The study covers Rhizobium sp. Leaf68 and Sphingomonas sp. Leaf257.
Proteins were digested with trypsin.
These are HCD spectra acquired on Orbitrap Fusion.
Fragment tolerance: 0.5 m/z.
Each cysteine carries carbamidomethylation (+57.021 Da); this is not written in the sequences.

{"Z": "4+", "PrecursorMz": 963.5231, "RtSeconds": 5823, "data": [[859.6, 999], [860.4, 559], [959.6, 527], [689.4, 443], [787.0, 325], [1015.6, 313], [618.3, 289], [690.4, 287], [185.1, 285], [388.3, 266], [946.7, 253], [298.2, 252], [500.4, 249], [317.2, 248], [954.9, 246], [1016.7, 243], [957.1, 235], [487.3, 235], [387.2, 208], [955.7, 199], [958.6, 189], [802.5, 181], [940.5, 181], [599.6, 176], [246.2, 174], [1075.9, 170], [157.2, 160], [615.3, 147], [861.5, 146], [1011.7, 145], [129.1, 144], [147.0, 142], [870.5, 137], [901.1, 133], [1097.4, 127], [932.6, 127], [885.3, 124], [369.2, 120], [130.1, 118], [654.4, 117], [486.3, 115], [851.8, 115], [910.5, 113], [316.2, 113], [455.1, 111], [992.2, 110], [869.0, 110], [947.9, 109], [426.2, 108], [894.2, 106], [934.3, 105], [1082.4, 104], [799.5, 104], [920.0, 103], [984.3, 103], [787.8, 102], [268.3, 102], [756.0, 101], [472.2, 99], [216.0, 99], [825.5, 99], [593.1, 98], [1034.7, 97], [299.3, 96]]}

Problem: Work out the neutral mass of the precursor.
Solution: 3850.063 Da = 4 × (m/z − 1.00728).

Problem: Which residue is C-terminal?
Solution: The residue is lysine (K).

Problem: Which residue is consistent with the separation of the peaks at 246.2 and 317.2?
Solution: They sit 71.0 apart, and that matches alanine (A) (residue mass 71.0).

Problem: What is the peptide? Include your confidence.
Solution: IALAMIEAAEAKGDLKPGGTIVEPTSGNTGVGLAMVAAVK [almost certain]

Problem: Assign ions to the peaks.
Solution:
  859.6 y9
  860.4 y9 M+1
  689.4 y7
  787.0 y17++
  1015.6 y11
  618.3 y6
  185.1 b2
  388.3 y4
  298.2 b3
  500.4 b5
  317.2 y3
  1016.7 y11 M+1
  487.3 y5
  958.6 y10
  802.5 y8
  246.2 y2
  1075.9 b22++
  157.2 a2
  129.1 y1-H2O
  147.0 y1
  901.1 y19++
  369.2 b4

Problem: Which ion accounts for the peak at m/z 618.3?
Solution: The ion observed at m/z 618.3 is y6. It represents the last 6 residues (MVAAVK), charge 1+.

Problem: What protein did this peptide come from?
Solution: Cysteine synthase (cysK, A0ABU5LM03, Sphingomonas sanguinis), residues 44 to 83.

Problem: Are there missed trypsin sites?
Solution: 1, after K12.